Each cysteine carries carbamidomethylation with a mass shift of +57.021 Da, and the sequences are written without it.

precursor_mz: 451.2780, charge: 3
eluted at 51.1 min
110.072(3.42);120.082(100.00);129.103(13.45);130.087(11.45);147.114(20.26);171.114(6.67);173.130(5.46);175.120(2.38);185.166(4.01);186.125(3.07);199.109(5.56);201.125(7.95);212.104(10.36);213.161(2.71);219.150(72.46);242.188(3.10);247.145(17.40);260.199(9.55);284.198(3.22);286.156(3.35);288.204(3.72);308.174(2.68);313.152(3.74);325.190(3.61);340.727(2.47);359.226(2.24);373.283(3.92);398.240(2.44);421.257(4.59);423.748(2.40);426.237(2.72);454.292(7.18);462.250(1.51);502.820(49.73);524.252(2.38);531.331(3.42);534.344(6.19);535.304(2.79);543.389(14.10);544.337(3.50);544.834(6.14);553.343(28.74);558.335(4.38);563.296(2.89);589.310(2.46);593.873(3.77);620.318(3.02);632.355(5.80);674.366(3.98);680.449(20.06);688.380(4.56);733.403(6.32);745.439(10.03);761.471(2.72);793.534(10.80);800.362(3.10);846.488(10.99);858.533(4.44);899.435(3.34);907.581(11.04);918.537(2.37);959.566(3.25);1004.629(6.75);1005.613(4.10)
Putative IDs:
* FVTPNLHGILIK | confident, 99%
Formula: C65H106N16O15
Share of listed intensity explained: 81%
Backbone bonds with an ion: 9 of 11
Taxon: Homo sapiens
Stretches of unproven order: F1-V2, G8-I9
Identified fragments:
110.072(3.42) "immonium H";120.082(100.00) "immonium F";129.103(13.45) "y1-H2O";130.087(11.45) "y1-NH3";147.114(20.26) "y1";171.114(6.67) "int. GI";173.130(5.46) "int. VT-CO";175.120(2.38) "unknown";185.166(4.01) "unknown";186.125(3.07) "unknown";199.109(5.56) "int. TP";201.125(7.95) "int. VT";212.104(10.36) "int. PN";213.161(2.71) "unknown";219.150(72.46) "a2";242.188(3.10) "y2-H2O";247.145(17.40) "b2";260.199(9.55) "y2";284.198(3.22) "int. GIL";286.156(3.35) "unknown";288.204(3.72) "unknown";308.174(2.68) "int. LHG";313.152(3.74) "int. TPN";325.190(3.61) "int. PNL";340.727(2.47) "y6++";359.226(2.24) "unknown";373.283(3.92) "y3";398.240(2.44) "unknown";421.257(4.59) "int. LHGI";423.748(2.40) "unknown";426.237(2.72) "int. TPNL";454.292(7.18) "y8++";462.250(1.51) "int. PNLH";502.820(49.73) "y9++";524.252(2.38) "unknown";531.331(3.42) "unknown";534.344(6.19) "unknown";535.304(2.79) "unknown";543.389(14.10) "y5";544.337(3.50) "y10-H2O++";544.834(6.14) "y10-NH3++";553.343(28.74) "y10++";558.335(4.38) "unknown";563.296(2.89) "unknown";589.310(2.46) "unknown";593.873(3.77) "y11-H2O++";620.318(3.02) "unknown";632.355(5.80) "int. PNLHGI";674.366(3.98) "unknown";680.449(20.06) "y6";688.380(4.56) "unknown";733.403(6.32) "unknown";745.439(10.03) "unknown";761.471(2.72) "unknown";793.534(10.80) "y7";800.362(3.10) "unknown";846.488(10.99) "unknown";858.533(4.44) "unknown";899.435(3.34) "unknown";907.581(11.04) "y8";918.537(2.37) "unknown";959.566(3.25) "unknown";1004.629(6.75) "y9";1005.613(4.10) "unknown"

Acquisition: The biological material was derived from Homo sapiens. Acquired with HCD fragmentation.